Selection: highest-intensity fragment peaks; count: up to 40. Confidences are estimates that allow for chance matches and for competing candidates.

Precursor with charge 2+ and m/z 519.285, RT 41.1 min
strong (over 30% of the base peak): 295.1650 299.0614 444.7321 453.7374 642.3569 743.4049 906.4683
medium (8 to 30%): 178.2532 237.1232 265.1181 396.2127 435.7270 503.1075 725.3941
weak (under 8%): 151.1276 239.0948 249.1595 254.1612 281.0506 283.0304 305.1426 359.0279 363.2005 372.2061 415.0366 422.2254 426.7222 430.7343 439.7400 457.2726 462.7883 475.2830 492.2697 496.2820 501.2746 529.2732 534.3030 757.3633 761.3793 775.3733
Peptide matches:
1. RPSSTITYL [high, 99%]
Mods: none
Elemental formula: C46H76N12O15
Bonds covered: 5 of 8
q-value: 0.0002
Protein match: Transmembrane protein 69 (TMEM69, Q5SWH9)
Measured neutral mass: 1036.555 Da
Marked peaks: 295.1650 is y2 | 396.2127 is y3 | 254.1612 is b2 | 529.2732 is b5 | 642.3569 is b6 | 743.4049 is b7 | 372.2061 is b7(2+) | 906.4683 is b8 | 453.7374 is b8(2+) | 725.3941 is b7-H2O | 363.2005 is b7-H2O(2+) | 444.7321 is b8-H2O(2+) | 501.2746 is a5 | 237.1232 is internal TY-CO | 265.1181 is internal TY

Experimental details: The biological source of the sample is Homo sapiens. Recorded for this sample: strain: JY cell line. Which protease was used? None; the peptides were measured undigested. Fragmentation used: CID.